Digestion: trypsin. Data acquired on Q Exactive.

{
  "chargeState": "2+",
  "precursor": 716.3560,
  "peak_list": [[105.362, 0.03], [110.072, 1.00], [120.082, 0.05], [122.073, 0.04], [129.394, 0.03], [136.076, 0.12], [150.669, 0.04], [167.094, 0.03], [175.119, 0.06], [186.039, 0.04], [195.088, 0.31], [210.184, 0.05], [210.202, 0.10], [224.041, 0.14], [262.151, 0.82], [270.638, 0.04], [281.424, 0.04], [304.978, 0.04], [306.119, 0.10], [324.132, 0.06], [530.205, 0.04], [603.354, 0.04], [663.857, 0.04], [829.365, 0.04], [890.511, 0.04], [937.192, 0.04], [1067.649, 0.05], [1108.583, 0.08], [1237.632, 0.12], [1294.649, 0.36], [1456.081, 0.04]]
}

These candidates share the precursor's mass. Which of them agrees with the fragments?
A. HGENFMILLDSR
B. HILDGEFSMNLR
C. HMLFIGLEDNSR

A, i.e. HGENFMILLDSR. Ion types: b and y; matched: 9 for A, 2 for B and 3 for C.

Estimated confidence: 0.99
Peak annotations: H immonium 110.072; y2 262.151; y11 1294.649; b2 195.088; y10 1237.632; b3-H2O 306.119; y9 1108.583; y1 175.119; b3 324.132; F immonium 120.082; b7 829.365; y5 603.354; a2 167.094